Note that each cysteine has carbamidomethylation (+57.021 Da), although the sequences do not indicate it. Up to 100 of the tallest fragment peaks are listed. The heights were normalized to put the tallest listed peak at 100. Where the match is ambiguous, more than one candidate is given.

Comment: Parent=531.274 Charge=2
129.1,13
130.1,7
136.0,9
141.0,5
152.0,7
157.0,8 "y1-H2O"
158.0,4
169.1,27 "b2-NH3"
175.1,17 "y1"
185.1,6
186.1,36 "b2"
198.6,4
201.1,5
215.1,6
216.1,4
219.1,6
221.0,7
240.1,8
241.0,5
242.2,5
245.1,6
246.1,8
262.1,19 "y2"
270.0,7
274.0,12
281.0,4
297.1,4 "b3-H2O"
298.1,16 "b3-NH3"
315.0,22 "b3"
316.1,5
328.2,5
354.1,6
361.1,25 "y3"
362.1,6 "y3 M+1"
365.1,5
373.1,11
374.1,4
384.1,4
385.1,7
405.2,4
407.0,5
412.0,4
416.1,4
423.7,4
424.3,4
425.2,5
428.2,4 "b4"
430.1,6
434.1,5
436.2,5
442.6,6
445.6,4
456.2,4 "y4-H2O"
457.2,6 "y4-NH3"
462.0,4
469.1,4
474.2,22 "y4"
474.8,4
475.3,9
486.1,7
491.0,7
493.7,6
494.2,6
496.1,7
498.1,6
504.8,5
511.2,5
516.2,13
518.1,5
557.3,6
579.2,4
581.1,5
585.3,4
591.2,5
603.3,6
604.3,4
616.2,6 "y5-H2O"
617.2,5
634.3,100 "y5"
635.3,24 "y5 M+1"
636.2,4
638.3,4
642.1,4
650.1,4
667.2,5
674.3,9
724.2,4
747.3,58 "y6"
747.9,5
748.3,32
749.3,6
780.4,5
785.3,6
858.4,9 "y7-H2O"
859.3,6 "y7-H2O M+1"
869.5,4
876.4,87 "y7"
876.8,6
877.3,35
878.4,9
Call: GQEICLVSR [near certain, 99%]
PTMs: only the fixed ones
Matched intensity: 50%
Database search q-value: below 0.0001
Measured neutral mass: 1060.533 Da

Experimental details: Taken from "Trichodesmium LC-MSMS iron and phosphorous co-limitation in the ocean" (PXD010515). Sampled organism(s): Trichodesmium erythraeum IMS101. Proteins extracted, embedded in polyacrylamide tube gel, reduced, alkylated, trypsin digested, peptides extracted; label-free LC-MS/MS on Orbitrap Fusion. Recorded for this sample: strain: IMS101. Protease used: trypsin. Acquired on Orbitrap Fusion. Low-resolution MS/MS; allow 0.5 m/z on fragment masses.